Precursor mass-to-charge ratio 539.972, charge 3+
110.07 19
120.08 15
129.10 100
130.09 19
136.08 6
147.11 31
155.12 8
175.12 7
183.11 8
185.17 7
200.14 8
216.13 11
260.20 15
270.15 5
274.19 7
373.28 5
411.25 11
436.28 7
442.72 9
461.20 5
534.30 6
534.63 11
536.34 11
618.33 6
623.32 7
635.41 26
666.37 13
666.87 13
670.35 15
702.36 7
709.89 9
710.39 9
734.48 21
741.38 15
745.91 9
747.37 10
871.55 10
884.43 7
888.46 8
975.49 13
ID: KASPSFEHVVYLLK
Assignment confidence: 99%
Also possible: none
Calculated monoisotopic mass: 1616.8926 Da | Intensity explained: 78% | Order not shown by the fragments: K1-A2, P4-F6
Identified fragments: [(110.07, "imm(H)"), (120.08, "imm(F)"), (129.10, "y1-H2O+"), (130.09, "y1-NH3+"), (136.08, "imm(Y)"), (147.11, "y1+"), (183.11, "b2-NH3+"), (200.14, "b2+"), (260.20, "y2+"), (270.15, "b3-NH3+"), (373.28, "y3+"), (436.28, "y7++"), (442.72, "b8++"), (461.20, "PSFE internal"), (534.30, "precursor-NH3+++"), (534.63, "precursor-NH3+++ isotope"), (536.34, "y4+"), (618.33, "b6+"), (623.32, "b11++"), (635.41, "y5+"), (666.37, "y11++"), (666.87, "y11++ isotope"), (709.89, "y12++"), (710.39, "y12++ isotope"), (734.48, "y6+"), (747.37, "b7+"), (871.55, "y7+"), (884.43, "b8+")]

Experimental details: The sample was sourced from Homo sapiens. MS/MS fragmentation: HCD.